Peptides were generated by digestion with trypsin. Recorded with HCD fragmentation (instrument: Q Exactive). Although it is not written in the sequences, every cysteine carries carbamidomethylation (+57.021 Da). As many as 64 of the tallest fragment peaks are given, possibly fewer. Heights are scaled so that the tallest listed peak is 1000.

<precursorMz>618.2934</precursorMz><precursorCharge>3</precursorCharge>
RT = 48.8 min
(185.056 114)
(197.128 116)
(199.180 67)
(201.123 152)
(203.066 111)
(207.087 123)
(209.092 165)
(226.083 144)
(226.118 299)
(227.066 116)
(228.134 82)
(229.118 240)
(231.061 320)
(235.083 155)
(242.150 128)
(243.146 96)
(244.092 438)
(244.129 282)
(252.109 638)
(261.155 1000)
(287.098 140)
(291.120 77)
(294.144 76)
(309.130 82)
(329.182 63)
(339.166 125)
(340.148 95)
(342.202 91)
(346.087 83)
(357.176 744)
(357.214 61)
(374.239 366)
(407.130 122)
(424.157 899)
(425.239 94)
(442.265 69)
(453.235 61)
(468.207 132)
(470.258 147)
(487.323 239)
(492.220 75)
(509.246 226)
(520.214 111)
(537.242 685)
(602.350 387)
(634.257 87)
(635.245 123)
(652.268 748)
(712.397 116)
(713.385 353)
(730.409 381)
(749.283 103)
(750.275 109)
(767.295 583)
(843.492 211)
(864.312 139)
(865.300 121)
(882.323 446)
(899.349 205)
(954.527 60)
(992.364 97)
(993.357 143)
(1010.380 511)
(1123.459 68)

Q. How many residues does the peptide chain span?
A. 16 amino acid residues.

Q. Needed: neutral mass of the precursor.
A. First m/z − 1.00728, then × 3: 1851.858 Da.

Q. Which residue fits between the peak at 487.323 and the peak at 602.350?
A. It works out to 115.027, which fits aspartate (D) (residue mass 115.027).

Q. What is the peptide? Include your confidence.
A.
1. HNGDLDDDQLQDLINK [99%]

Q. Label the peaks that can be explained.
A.
201.123  DL-28 internal
203.066  DD-28 internal
228.134  IN internal
229.118  DL internal
231.061  DD internal
235.083  b2-17
242.150  QL internal
243.146  y2-18
244.092  DQ internal
244.129  y2-17
252.109  b2
261.155  y2
287.098  NGD internal
291.120  b3-18
309.130  b3
342.202  DLI internal
346.087  DDD internal
357.176  DQL internal
357.214  y3-17
374.239  y3
407.130  b4-17
424.157  b4
470.258  LQDL internal
487.323  y4
509.246  a5
520.214  b5-17
537.242  b5
602.350  y5
634.257  b6-18
635.245  b6-17
652.268  b6
712.397  y6-18
713.385  y6-17
730.409  y6
749.283  b7-18
750.275  b7-17
767.295  b7
843.492  y7
864.312  b8-18
865.300  b8-17
882.323  b8
954.527  y8-17
992.364  b9-18
993.357  b9-17
1010.380  b9
1123.459  b10

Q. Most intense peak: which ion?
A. The identity of the m/z 261.155 peak is y2: the last 2 residues (NK), charge 1+.

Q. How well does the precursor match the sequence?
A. Referenced to the computed m/z of 618.2939, the error is -0.8 ppm.

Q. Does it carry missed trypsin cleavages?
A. There are none.